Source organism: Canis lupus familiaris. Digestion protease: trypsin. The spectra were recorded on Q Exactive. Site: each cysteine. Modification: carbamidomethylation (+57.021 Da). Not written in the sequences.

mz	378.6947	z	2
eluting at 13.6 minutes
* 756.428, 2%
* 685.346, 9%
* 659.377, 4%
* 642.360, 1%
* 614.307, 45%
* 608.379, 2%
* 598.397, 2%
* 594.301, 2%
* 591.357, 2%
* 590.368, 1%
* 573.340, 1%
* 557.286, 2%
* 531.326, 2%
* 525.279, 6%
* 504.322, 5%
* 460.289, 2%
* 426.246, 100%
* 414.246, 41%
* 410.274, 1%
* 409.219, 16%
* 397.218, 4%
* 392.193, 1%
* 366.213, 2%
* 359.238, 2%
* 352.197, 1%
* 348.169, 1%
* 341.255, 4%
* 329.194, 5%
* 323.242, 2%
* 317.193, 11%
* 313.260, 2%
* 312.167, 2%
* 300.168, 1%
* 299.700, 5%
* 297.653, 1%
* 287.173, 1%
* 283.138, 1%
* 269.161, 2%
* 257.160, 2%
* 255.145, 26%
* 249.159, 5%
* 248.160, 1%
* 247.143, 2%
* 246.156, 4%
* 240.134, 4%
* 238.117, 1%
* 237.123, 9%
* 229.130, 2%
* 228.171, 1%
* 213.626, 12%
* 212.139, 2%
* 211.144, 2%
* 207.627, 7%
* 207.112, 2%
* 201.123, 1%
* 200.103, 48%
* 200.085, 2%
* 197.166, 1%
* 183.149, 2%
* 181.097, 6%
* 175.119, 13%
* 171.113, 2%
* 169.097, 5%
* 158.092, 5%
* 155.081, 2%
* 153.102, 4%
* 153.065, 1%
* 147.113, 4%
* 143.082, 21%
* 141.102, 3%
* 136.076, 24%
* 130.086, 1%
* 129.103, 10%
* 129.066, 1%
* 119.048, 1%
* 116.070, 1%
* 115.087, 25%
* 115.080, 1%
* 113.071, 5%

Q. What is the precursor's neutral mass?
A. Mass (neutral) 755.375 Da, computed as (m/z − 1.00728) × 2.

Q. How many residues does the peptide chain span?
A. The peptide has 8 residues.

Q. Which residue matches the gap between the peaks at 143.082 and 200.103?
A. The gap comes to 57.021. The residue that fits is glycine (G), residue mass 57.021.

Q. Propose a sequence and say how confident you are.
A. AAGMPGPR - 99%

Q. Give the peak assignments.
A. {"a2": 115.087, "internal AG": 129.066, "b2": 143.082, "internal PG": 155.081, "y1-NH3": 158.092, "y1": 175.119, "b3": 200.103, "y4(2+)": 213.626, "y2-NH3": 255.145, "y3-NH3": 312.167, "y3": 329.194, "y4-NH3": 409.219, "y4": 426.246, "y5": 557.286, "y6": 614.307, "y7": 685.346}

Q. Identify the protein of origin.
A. Major vault protein (MVP, A0A8C0SNT7), residues 862 to 869.

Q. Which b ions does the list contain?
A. b2 and b3.

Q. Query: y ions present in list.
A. y1, y3, y4, y5, y6 and y7.

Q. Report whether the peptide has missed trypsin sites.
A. Zero.